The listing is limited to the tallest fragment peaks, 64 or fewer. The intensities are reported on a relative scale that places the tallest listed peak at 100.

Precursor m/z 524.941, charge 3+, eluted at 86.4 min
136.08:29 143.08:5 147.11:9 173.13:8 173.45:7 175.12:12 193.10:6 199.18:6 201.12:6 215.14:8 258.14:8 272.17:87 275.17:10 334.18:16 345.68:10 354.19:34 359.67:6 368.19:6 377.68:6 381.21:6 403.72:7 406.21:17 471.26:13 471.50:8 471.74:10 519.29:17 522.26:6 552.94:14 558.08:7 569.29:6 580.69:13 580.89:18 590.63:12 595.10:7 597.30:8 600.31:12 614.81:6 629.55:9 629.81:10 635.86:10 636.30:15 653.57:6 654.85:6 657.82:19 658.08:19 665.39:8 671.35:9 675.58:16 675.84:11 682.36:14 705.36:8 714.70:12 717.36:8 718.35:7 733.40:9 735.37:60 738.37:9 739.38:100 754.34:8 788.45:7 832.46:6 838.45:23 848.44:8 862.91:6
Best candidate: YTKENVVGYLMQK
Confidence: 99%
Not ruled out: none found
Molecular formula: C71H113N17O21S
Calculated mass: 1571.8018 Da
Measured neutral mass: 1571.801 Da
Stretches of unproven order: Y1-T2, K3-E4
Labelled peaks:
- y6, 739.38
- b6, 735.37
- imm. Y, 136.08
- y7, 838.45
- y4, 519.29
- y3, 406.21
- internal GYL, 334.18
- b5, 636.30
- y5, 682.36
- internal KENV, 471.26
- y2, 275.17
- y1, 147.11
- b6-H2O, 717.36
- y2-NH3, 258.14
- b6-NH3, 718.35
- b6-NH3²⁺, 359.67
- y11²⁺, 654.85
- b4, 522.26
- b6²⁺, 368.19

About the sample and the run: Digestion protease: trypsin. The data come from Orbitrap Fusion.